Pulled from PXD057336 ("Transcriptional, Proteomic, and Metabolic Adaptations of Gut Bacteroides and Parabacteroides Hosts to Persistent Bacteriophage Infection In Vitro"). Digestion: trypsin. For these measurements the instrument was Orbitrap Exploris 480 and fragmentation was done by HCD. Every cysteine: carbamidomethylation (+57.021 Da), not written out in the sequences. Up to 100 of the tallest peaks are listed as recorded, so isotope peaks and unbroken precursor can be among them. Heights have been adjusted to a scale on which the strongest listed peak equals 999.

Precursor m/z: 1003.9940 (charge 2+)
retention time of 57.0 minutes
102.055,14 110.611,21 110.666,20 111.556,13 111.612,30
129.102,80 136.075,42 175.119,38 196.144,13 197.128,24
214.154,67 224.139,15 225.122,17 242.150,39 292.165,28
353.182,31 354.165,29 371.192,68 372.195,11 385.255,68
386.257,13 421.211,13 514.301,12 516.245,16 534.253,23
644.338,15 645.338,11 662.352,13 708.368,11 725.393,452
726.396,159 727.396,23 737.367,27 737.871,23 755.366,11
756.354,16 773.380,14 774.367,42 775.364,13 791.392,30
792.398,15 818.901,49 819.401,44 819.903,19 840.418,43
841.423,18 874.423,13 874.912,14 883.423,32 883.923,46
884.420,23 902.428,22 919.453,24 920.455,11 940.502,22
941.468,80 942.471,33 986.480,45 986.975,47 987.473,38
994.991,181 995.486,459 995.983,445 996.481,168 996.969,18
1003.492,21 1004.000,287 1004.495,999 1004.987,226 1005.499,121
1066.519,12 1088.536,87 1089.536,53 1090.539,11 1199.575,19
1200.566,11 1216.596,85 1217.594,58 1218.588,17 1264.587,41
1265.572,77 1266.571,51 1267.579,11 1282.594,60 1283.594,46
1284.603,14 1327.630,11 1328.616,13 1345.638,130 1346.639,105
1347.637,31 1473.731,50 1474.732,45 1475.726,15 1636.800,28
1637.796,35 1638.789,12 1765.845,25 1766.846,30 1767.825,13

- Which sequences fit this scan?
  QIEYKEQFTDPNEPIR
Assignment confidence: almost certain
Could also be: -

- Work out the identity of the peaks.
  995.486: parent-17^2, 725.393: y_6, 995.983: parent-17^2 13C, 1004.000: parent^2, 994.991: parent-18^2, 996.481: parent-17^2 13C2, 726.396: y_6 13C, 1345.638: y_11, 1346.639: y_11 13C, 1088.536: y_9, 1216.596: y_10, 941.468: y_8, 1265.572: b_10-17, 385.255: y_3, 371.192: b_3, 214.154: a_2, 1282.594: b_10, 1217.594: y_10 13C, 1089.536: y_9 13C, 1266.571: b_10-17 13C, 1473.731: y_12, 818.901: y_13^2, 883.923: y_14^2 13C, 1283.594: b_10 13C, 1474.732: y_12 13C, 819.401: y_13^2 13C, 840.418: y_7, 774.367: b_6-17, 136.075: Y immonium, 1264.587: b_10-18, 242.150: b_2, 175.119: y_1, 1637.796: y_13 13C, 942.471: y_8 13C, 883.423: y_14^2, 353.182: b_3-18, 1347.637: y_11 13C2, 791.392: b_6, 1766.846: y_14 13C, 354.165: b_3-17, 1636.800: y_13, 292.165: int YK, 737.367: y_12^2, 1765.845: y_14, 919.453: b_7, 727.396: y_6 13C2, 737.871: y_12^2 13C, 534.253: b_4, 884.420: y_14^2 13C2, 902.428: b_7-17, 819.903: y_13^2 13C2, 1199.575: y_10-17, 841.423: y_7 13C, 1218.588: y_10 13C2, 225.122: b_2-17, 516.245: b_4-18, 1475.726: y_12 13C2, 644.338: b_5-18, 224.139: b_2-18, 792.398: b_6 13C, 102.055: E immonium, 773.380: b_6-18, 1284.603: b_10 13C2, 874.912: y_14-17^2, 775.364: b_6-17 13C, 386.257: y_3 13C, 662.352: b_5, 874.423: y_14-18^2, 1328.616: y_11-17, 421.211: int EYK, 1066.519: b_8, 514.301: y_4, 1638.789: y_13 13C2, 1327.630: y_11-18, 1267.579: b_10-17 13C2, 372.195: b_3 13C, 708.368: y_6-17, 1090.539: y_9 13C2, 645.338: b_5-18 13C, 920.455: b_7 13C

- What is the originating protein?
  Pseudouridine synthase (DW712_20240, A0A414L2P1, Bacteroides intestinalis), residues 242 to 257 (other genes whose proteins hold it: 4).